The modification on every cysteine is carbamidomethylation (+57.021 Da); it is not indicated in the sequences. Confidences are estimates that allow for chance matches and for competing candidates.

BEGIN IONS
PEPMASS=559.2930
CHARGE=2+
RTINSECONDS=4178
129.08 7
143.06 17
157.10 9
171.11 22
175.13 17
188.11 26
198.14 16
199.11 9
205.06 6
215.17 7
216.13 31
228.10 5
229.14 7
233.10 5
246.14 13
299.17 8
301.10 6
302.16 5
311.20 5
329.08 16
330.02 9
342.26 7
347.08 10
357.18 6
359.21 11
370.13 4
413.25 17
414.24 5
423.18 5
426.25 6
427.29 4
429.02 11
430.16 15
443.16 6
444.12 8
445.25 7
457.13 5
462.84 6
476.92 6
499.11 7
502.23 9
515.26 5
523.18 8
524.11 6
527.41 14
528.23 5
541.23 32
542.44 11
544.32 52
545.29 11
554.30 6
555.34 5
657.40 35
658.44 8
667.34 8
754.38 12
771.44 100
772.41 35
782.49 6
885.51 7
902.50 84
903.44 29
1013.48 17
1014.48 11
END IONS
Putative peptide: NTMNINALAR
Match probability: 0.99
Alternative assignments: none
Modifications: none
Formula: C45H80N16O15S
Mass error: +0.4 ppm
Backbone bonds with an ion: 9 of 9
Observed mass: 1116.571 Da
Peak assignments: 771.44 y7+; 902.50 y8+; 544.32 y5+; 657.40 y6+; 772.41 y7+ M+1; 216.13 b2+; 903.44 y8+ M+1; 188.11 a2+; 175.13 y1+; 413.25 y4-NH3+; 329.08 b3-H2O+; 198.14 b2-H2O+; 430.16 y4+; 246.14 y2+; 754.38 y7-NH3+; 359.21 y3+; 545.29 y5+ M+1; 347.08 b3+; 157.10 y1-H2O+; 502.23 y9++; 658.44 y6+ M+1; 444.12 b4-NH3+; 229.14 y2-NH3+; 885.51 y8-NH3+; 342.26 y3-NH3+; 443.16 b4-H2O+; 414.24 y4-NH3+ M+1; 228.10 y2-H2O+

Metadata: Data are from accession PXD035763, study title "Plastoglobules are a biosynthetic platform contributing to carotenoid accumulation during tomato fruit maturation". organism=Solanum lycopersicum. Recorded for this sample: strain: Micro-Tom; material: fruit plastoglobules. Enzyme: trypsin. The instrument in this experiment was Orbitrap Exploris 480. The fragment scans are low resolution (about ±0.5 m/z).